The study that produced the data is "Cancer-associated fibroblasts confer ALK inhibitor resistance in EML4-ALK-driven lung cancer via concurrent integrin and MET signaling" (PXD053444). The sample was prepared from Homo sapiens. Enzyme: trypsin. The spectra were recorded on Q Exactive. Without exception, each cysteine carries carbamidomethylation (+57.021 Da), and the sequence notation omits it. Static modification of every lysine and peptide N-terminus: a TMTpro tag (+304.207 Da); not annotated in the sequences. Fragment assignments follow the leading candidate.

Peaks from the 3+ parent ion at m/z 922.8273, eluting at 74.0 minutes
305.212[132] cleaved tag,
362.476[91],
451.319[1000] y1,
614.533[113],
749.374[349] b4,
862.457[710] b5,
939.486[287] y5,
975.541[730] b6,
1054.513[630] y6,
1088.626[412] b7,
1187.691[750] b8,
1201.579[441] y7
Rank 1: SNNEIILVLQHFDNCVDK (very high)
Modified residues: only the fixed ones
Formula: C109[13C]14H198N28[15N]4O37S
Precursor error: -2.4 ppm
Explained intensity: 96%
Bond coverage: 9 of 17
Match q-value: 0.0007
Order not shown by the fragments: S1-E4, L9-H11, N14-D17